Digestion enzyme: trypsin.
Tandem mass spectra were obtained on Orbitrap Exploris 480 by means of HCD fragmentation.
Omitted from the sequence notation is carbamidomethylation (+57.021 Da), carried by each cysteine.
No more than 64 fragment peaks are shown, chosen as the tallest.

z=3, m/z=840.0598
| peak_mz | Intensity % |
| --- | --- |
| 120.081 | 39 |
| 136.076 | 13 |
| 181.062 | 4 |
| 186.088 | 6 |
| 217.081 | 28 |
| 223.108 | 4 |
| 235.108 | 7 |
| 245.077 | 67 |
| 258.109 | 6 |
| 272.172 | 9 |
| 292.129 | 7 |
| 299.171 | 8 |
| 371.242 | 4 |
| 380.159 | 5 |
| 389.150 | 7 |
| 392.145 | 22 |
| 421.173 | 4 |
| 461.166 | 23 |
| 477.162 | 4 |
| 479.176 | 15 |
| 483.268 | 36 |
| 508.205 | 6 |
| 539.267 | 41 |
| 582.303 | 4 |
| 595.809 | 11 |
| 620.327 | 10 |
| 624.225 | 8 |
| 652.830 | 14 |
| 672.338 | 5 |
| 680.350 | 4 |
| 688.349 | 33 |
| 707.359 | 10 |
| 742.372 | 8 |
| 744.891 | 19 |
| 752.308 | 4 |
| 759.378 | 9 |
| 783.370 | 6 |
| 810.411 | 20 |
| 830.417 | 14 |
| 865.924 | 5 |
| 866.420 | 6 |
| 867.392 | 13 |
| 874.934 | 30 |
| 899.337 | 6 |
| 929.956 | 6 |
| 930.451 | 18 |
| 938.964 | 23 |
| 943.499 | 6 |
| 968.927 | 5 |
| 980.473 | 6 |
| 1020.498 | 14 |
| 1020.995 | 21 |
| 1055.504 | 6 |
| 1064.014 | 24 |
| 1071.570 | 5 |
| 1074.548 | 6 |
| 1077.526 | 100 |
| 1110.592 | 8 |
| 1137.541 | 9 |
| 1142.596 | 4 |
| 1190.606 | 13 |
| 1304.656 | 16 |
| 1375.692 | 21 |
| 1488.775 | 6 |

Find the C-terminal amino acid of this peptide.
Residue: arginine (R).

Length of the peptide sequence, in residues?
Its length is 21 residues.

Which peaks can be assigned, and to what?
| m/z | ion |
|---|---|
| 272.172 | y2 +PR |
| 483.268 | y4 +PN |
| 620.327 | y5 +H |
| 707.359 | y6 +S |
| 867.392 | y7 +C |
| 980.473 | y8 +L |
| 1077.526 | y9 +P |
| 539.267 | y9++ |
| 1190.606 | y10 +L |
| 595.809 | y10++ |
| 1304.656 | y11 +N |
| 652.830 | y11++ |
| 1375.692 | y12 +A |
| 688.349 | y12++ |
| 1488.775 | y13 +I |
| 744.891 | y13++ |
| 810.411 | y14++ +M |
| 874.934 | y15++ +E |
| 938.964 | y16++ +Q |
| 1020.498 | y17++ +Y |
| 1064.014 | y18++ +S |
| 1137.541 | y19++ +F |
| 245.077 | b2 +DE |
| 392.145 | b3 +F |
| 479.176 | b4 +S |
| 899.337 | b7 +YQE |
| 865.924 | y15-H2O++ |
| 866.420 | y15-NH3++ |
| 929.956 | y16-H2O++ |
| 930.451 | y16-NH3++ |
| 1055.504 | y18-NH3++ |
| 461.166 | b4-H2O |
| 624.225 | b5-H2O |
| 217.081 | a2 |
| 186.088 | AN internal |
| 235.108 | FS internal |
| 258.109 | QE internal |
| 292.129 | YQ internal |
| 299.171 | IAN internal |
| 389.150 | QEM internal |
| 421.173 | YQE internal |
| 508.205 | SYQE internal |
| 120.081 | imm(F) |
| 136.076 | imm(Y) |
| 1020.995 | y17++ isotope |

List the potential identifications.
DEFSYQEMIANLPLCSHPNPR, 99%

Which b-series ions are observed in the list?
b2, b3, b4 and b7.

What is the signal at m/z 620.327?
m/z: 620.327 | Ion: y5 | Description: the last 5 residues (HPNPR), charge 1+